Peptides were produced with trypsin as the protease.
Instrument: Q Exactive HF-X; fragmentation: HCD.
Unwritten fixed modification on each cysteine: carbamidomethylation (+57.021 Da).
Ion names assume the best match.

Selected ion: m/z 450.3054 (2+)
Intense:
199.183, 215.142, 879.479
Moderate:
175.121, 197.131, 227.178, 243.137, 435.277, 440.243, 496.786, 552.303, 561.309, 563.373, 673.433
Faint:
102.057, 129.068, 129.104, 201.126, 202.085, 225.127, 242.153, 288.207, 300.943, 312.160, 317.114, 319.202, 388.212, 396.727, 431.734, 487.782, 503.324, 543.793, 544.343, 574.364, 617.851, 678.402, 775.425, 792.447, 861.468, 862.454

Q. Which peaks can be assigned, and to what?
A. 129.10 = y1-H2O, 199.18 = a2, 201.13 = y2-NH3, 227.18 = b2, 242.15 = VAA internal, 319.20 = y3, 503.32 = y5, 574.36 = y6, 673.43 = y7

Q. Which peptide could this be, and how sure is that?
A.
1) LIVAALTAK 99%
Likely interfering peptide: LLEISNDKFIR (3+), giving 175.12 = y1, 288.21 = y2, 435.28 = y3, 563.37 = y4, 678.40 = y5, 792.45 = y6, 879.48 = y7